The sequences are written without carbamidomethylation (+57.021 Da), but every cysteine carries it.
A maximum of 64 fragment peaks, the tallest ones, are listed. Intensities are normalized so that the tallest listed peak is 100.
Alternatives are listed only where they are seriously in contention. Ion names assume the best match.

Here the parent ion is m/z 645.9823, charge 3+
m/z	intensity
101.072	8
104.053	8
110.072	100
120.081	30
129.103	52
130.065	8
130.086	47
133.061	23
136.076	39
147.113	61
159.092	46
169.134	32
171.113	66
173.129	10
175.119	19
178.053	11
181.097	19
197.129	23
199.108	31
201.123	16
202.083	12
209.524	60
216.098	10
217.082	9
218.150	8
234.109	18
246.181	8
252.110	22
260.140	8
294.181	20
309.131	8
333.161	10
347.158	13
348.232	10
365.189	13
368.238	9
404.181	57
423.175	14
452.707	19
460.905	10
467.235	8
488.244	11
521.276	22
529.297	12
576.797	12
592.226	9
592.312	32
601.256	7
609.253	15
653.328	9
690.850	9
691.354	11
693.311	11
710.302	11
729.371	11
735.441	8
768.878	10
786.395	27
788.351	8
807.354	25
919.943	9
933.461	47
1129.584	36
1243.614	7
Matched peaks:
147.113 → y1
246.181 → y2
521.276 → y5
592.312 → y6
729.371 → y7
365.189 → y7^2+
786.395 → y8
933.461 → y9
467.235 → y9^2+
1129.584 → y11
690.850 → y13^2+
919.943 → y17^2+
199.108 → b2
693.311 → b6
347.158 → b6^2+
807.354 → b7
404.181 → b7^2+
452.707 → b8^2+
129.103 → y1-H2O
130.086 → y1-NH3
181.097 → b2-H2O
171.113 → a2
169.134 → internal-PV-CO
197.129 → internal-PV
252.110 → internal-NH
309.131 → internal-GNH
423.175 → internal-GNHN
104.053 → imm M
110.072 → imm H
120.081 → imm F
159.092 → imm W
691.354 → y13^2+ iso1
Sequences that fit:
1. PTWGNHNPVFGHAGMSVK, probability 0.99
Mods: none; Chemical formula: C87H126N26O23S; Calculated monoisotopic mass: 1934.9210 Da; Matched intensity: 68%; Cleavages seen: 13 of 17; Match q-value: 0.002; Observed mass: 1934.925 Da; Order taken from the database: W3-N5, G14-S16

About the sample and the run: The sample comes from Macrostomum lignano. Sample details: strain: DV1; material: tail tissue; extract: deglycosylated. Cleaved with trypsin. The fragmentation method was HCD, and the measurements were made on Q Exactive.